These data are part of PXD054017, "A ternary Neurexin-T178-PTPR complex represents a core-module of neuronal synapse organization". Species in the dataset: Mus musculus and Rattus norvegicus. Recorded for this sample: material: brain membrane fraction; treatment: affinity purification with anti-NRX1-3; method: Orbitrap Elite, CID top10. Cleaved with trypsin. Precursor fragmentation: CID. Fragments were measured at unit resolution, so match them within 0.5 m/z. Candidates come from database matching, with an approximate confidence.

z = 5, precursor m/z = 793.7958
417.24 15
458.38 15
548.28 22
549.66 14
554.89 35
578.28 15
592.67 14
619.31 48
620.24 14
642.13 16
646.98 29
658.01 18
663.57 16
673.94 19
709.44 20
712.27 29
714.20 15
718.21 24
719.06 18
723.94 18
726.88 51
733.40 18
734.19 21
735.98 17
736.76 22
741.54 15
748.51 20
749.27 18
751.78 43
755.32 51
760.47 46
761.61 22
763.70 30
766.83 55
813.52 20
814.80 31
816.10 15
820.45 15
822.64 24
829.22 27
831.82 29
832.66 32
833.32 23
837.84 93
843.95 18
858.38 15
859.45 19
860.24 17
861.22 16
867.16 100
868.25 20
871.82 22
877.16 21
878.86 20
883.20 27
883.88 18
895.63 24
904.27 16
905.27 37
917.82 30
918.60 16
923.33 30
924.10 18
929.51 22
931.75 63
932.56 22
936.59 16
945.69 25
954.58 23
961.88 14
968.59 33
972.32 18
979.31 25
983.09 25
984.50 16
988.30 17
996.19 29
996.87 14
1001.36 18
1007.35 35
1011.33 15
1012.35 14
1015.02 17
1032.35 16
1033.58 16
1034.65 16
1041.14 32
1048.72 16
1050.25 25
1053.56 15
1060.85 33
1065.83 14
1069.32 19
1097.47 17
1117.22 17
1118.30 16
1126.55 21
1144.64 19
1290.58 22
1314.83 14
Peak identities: 548.28: y(6); 619.31: y(7); 832.66: y(9); 931.75: y(18)++; 996.19: y(19)++; 1060.85: y(20)++; 1117.22: y(21)++; 734.19: b(6); 833.32: b(7); 867.16: b(16)++; 988.30: b(18)++; 718.21: y(8) or b(13)++; 945.69: y(10) or b(25)+++; 620.24: y(7) M+1
Likeliest peptide: EHSNEHVTESVADLLALEEPVDYKQSVLNVAGETGGK - 0.90
Calculated monoisotopic mass: 3963.9338 Da | Mass error: +2.2 ppm | Bond coverage: 9 of 36 | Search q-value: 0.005 | Order not shown by the fragments: E1-H6, T8-A16, P20-L28, N29-V30, G32-K37